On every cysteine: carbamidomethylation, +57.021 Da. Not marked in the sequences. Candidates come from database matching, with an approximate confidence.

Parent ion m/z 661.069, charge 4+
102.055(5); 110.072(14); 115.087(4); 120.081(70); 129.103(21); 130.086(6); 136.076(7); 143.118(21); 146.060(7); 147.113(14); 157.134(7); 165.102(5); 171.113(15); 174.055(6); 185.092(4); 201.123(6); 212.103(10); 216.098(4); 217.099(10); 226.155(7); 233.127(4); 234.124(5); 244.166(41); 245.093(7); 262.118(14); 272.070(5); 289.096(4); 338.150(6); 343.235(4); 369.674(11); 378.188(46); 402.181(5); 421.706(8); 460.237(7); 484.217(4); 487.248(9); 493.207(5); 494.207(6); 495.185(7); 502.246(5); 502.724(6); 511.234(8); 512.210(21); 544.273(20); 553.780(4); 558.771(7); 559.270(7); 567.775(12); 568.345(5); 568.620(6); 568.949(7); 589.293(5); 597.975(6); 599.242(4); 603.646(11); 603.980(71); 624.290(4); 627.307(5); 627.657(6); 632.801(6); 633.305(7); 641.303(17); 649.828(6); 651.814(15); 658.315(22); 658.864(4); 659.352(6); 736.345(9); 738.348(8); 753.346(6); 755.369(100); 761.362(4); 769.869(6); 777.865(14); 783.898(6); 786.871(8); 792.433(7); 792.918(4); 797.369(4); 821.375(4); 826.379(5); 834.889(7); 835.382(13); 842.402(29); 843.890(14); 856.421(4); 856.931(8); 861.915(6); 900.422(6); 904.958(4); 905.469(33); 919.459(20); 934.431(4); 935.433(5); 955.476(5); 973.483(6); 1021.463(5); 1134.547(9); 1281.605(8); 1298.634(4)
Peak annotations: imm E at 102.055; imm H at 110.072; imm F at 120.081; y1-H2O at 129.103; y1-NH3 at 130.086; y1 at 147.113; internal SP at 185.092; internal SI at 201.123; internal PN at 212.103; internal TN at 216.098; y2-H2O at 226.155; a2 at 234.124; y2 at 244.166; b2-NH3 at 245.093; b2 at 262.118; internal FW(kyn) at 338.150; y8-NH3 2+ at 369.674; y8 2+ at 378.188; y9 2+ at 421.706; y5 at 487.248; b10-NH3 2+ at 502.724; b10 2+ at 511.234; internal PNGGGE at 512.210; y6 at 544.273; b11-H2O 2+ at 558.771; b11-NH3 2+ at 559.270; b11 2+ at 567.775; b12-NH3 2+ at 632.801; b12-NH3 2+ 13C at 633.305; b12 2+ at 641.303; y7 at 658.315; b13 2+ at 736.345; y8-NH3 at 738.348; y8 at 755.369; b14-H2O 2+ at 777.865; b14 2+ at 786.871; b8 at 797.369; b15-H2O 2+ at 834.889; b15-NH3 2+ at 835.382; y9 at 842.402; b15 2+ at 843.890; b16 2+ at 900.422; b9 at 934.431; b17-NH3 2+ at 935.433; y10 at 955.476; b10 at 1021.463; b11 at 1134.547; b12 at 1281.605
Likeliest peptide: FNGGGHINHSIFW(kyn)TNLSPNGGGEPK
Probability: 90%
Calculated mass: 2640.2469 Da; Bond coverage: 16 of 24; From protein: Superoxide dismutase [Mn], mitochondrial (SOD2, P04179); Organism: Homo sapiens; Precursor neutral mass: 2640.247 Da; Residues the ladder does not order: F1-N2, G3-N8, G21-E23

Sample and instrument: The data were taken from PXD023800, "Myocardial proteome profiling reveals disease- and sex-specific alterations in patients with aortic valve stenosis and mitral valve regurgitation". Sampled organism(s): Homo sapiens. Left ventricular myocardial biopsies from patients with aortic valve stenosis, mitral valve regurgitation and healthy donor hearts were profiled by label-free proteomics to find disease- and sex-specific protein changes. Individual samples were measured on an Orbitrap Fusion, and a pooled reference peptide mix from all groups was measured on a Q Exactive HF-X. Experimental condition: run type: pooled QC; method: Q Exactive HF-X, label-free data-dependent acquisition, unfractionated. Enzymatic digestion was performed using trypsin. MS2 fragmentation method: HCD.